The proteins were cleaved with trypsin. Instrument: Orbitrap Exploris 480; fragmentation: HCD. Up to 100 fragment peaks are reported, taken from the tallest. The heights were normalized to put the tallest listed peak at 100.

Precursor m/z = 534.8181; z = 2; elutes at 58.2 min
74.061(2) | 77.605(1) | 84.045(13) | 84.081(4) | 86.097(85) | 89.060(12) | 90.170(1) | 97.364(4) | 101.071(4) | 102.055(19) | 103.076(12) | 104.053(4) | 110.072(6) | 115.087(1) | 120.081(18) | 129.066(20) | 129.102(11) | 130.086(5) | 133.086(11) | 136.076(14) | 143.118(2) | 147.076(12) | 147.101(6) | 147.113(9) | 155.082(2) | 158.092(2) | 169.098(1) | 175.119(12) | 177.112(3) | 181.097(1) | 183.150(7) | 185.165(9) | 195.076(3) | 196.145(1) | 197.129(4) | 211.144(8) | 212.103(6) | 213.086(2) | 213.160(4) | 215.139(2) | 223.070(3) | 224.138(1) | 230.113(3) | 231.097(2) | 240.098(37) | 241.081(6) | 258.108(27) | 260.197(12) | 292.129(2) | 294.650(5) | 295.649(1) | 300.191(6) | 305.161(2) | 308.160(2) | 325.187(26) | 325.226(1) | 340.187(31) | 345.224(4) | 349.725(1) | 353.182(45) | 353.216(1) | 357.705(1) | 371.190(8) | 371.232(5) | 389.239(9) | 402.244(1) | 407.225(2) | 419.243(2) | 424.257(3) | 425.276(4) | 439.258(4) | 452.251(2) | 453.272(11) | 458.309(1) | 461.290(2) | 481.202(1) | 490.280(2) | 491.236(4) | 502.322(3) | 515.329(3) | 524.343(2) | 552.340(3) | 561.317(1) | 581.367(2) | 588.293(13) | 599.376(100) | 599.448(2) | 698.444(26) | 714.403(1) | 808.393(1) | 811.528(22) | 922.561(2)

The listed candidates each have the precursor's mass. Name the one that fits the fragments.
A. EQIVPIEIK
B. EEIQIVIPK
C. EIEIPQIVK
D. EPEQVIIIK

Select A (EQIVPIEIK).

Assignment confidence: 99%
Fragment annotation: y1 = 147.113 | y2 = 260.197 | y3 = 389.239 | y4 = 502.322 | y5 = 599.376 | y5(2+) = 300.191 | y6 = 698.444 | y6(2+) = 349.725 | y7 = 811.528 | b2 = 258.108 | b3 = 371.190 | y1-H2O = 129.102 | y1-NH3 = 130.086 | y3-H2O = 371.232 | y5-H2O = 581.367 | y8-NH3 = 922.561 | y8-H2O(2+) = 461.290 | b2-H2O = 240.098 | b2-NH3 = 241.081 | b3-H2O = 353.182 | b4-H2O = 452.251 | a1 = 102.055 | a2 = 230.113 | int. PI-CO = 183.150 | int. IV-CO = 185.165 | int. VP = 197.129 | int. PI = 211.144 | int. IV = 213.160 | int. PIE = 340.187 | int. VPIE = 439.258 | int. PIEI = 453.272 | imm E-H2O = 84.045 | imm K-NH3 = 84.081 | imm L/I = 86.097 | imm Q = 101.071